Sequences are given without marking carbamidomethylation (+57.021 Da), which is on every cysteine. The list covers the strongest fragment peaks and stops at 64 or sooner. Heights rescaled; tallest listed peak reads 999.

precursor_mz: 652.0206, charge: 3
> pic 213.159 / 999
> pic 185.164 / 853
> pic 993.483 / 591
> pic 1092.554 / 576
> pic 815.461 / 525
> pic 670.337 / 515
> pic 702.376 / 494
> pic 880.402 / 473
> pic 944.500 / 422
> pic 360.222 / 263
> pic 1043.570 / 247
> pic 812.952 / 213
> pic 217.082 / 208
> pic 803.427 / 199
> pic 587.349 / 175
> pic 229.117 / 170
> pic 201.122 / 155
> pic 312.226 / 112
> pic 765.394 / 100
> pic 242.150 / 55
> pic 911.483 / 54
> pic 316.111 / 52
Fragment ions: 360.222 -> y3 +NVK, 587.349 -> y5 +QV, 702.376 -> y6 +D, 815.461 -> y7 +L, 944.500 -> y8 +E, 1043.570 -> y9 +V, 242.150 -> b2 +QL, 670.337 -> b6, 911.483 -> b8 +LQ, 316.111 -> internal AED
Sequence: QLIAEDLQVELDQVNVK
Assignment confidence: 99%
PTMs: none; Chemical formula: C85H144N22O30; Theoretical neutral mass: 1953.0419 Da; Matched intensity: 38%; Bonds covered: 8 of 16; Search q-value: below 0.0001; Source protein: 2-C-methyl-D-erythritol 2,4-cyclodiphosphate synthase (ispF, Q88MF3); Position in protein: 114-130; Organism: Pseudomonas putida; Precursor neutral mass: 1953.040 Da; Order taken from the database: Q1-L2, I3-D6, L7-Q8, Q13-V14, N15-K17

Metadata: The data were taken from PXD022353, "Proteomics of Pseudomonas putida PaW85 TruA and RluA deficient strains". The analysed material came from Pseudomonas putida KT2440. The sample: strain: PaW85 (KT2440 isogenic); material: whole cells; genotype: rluA deletion; medium: M9 glucose + casamino acids; time: mid-log phase. Cleaved with trypsin. For these measurements the instrument was LTQ Orbitrap XL.